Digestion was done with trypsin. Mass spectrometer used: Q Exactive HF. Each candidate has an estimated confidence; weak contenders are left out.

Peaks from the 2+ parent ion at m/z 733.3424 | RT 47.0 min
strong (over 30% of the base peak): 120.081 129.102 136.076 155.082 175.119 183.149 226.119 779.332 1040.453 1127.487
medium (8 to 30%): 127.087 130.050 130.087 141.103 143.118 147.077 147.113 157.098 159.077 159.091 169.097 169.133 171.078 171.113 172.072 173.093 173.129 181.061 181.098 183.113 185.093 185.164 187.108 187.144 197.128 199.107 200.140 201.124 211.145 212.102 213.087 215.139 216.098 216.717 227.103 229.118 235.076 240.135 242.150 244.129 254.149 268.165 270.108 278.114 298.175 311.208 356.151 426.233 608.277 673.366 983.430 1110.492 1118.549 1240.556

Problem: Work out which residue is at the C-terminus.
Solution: It is arginine (R).

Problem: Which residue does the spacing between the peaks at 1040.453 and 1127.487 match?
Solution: Between the peaks lies a gap of 87.034, matching serine (S), for which the residue mass is 87.032.

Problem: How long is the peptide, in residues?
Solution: 15 residues in total.

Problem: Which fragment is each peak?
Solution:
ion	m/z
immonium F	120.081
y1	175.119
b3	226.119
GPL internal	268.165
PLS internal	298.175
b5	426.233
y5	608.277
y7	779.332
y9	983.430
y10	1040.453
y11	1127.487
y12	1240.556

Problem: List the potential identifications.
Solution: AGPLSGGFGNGFNDR, 0.99

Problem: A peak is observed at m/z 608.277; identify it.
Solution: Ion: y5. m/z: 608.277. Corresponds to the last 5 residues (GFNDR), charge 1+.

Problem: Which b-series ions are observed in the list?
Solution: b3 and b5.

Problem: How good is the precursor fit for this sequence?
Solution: m/z (calc) = 733.3446; error = -3.0 ppm.